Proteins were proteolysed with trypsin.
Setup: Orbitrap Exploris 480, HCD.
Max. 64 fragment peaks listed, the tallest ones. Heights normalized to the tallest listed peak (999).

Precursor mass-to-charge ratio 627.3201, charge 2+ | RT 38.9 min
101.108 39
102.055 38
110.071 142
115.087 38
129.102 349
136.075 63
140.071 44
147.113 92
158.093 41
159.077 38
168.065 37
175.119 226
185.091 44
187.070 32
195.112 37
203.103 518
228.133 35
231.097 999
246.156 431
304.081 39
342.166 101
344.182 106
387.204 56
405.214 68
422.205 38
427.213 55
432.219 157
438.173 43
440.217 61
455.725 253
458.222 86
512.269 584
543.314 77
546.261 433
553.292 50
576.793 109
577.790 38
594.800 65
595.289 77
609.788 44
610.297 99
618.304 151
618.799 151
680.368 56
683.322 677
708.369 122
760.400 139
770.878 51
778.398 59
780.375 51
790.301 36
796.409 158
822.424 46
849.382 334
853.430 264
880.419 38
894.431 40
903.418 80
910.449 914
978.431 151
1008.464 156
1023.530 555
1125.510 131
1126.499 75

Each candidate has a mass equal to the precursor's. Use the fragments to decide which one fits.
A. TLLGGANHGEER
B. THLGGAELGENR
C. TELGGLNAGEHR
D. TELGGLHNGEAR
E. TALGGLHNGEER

Result: D, TELGGLHNGEAR. Matched b and y ions by option: 2 for A, 2 for B, 14 for C, 21 for D and 2 for E.

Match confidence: strong
Peak labels: y1 175.119; y2 246.156; y4 432.219; y5 546.261; y6 683.322; y6++ 342.166; y7 796.409; y8 853.430; y8++ 427.213; y9 910.449; y9++ 455.725; y10 1023.530; y10++ 512.269; y11++ 576.793; b2 231.097; b3 344.182; b5 458.222; b7 708.369; b8 822.424; b9++ 440.217; b10 1008.464; y1-NH3 158.093; y7-H2O 778.398; b6-H2O 553.292; a2 203.103; a7 680.368; p-H2O++ 618.304; p-NH3++ 618.799; internal-GE-CO 159.077; internal-GE 187.070; internal-LGG 228.133; internal-HNGE 438.173; E immonium 102.055; H immonium 110.071